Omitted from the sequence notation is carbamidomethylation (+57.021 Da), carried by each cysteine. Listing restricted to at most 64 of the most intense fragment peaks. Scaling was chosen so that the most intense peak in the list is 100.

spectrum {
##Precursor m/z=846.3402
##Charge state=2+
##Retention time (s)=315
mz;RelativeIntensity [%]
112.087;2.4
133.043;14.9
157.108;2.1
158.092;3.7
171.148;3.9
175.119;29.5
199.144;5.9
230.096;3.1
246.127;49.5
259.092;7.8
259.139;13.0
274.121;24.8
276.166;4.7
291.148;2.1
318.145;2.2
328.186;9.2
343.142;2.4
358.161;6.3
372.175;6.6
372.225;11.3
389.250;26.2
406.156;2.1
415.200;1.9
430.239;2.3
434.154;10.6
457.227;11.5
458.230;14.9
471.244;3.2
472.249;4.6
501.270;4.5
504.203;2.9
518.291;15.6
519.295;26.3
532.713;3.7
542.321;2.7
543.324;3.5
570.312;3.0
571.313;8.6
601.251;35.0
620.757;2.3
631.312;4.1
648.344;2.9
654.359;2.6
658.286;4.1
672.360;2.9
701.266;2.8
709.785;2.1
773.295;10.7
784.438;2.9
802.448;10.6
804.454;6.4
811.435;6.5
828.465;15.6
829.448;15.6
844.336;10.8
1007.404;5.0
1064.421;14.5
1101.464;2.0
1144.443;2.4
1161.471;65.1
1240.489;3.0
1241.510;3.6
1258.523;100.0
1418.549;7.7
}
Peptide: CICPPGYAGDHCER - 99%
Mods: only the fixed ones
Elemental formula: C68H102N22O23S3
Explained intensity: 59%
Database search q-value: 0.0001
Residues the ladder does not order: C1-I2, G9-D10, H11-E13
Annotated peaks: y1 175.119, y4 601.251, y6 773.295, y7 844.336, y8 1007.404, y8++ 504.203, y9 1064.421, y9++ 532.713, y10 1161.471, y11 1258.523, y12 1418.549, y12++ 709.785, b2 274.121, b3 434.154, y1-H2O 157.108, y1-NH3 158.092, y10-NH3 1144.443, y11-NH3 1241.510, y11-H2O++ 620.757, y12-NH3++ 701.266, a1 133.043, a2 246.127, a3 406.156, int(PGY) 318.145, int(PPGY) 415.200, R-NH3 immonium 112.087

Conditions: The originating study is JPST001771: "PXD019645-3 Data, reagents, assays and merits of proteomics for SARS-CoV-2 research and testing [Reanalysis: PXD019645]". The sample: material: cells. The digestion used trypsin. The instrument was Orbitrap Fusion Lumos.